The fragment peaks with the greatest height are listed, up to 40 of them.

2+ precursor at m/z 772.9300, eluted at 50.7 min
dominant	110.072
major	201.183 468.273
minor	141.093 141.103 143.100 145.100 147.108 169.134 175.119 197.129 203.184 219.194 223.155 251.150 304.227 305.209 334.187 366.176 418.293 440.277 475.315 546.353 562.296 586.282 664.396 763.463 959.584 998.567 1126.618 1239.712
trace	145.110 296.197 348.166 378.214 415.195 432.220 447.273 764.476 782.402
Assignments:
110.072	imm(H)
296.197	PVV internal
334.187	PVH internal
366.176	HLD internal
440.277	a1
447.273	PVHL internal
468.273	b1
562.296	PVHLD internal
586.282	y5
664.396	b3
763.463	b4
782.402	y7
959.584	b6
Call: (+304.21)-YPVVPVHLDTT (45%) / other (55%)
Neutral mass: 1543.845 Da

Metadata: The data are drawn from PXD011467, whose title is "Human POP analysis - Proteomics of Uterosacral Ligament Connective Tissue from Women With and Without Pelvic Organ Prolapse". The sample was prepared from Homo sapiens. Sample details: material: uterosacral ligament connective tissue. Protein cleavage by trypsin. Note that the instrument was Q Exactive.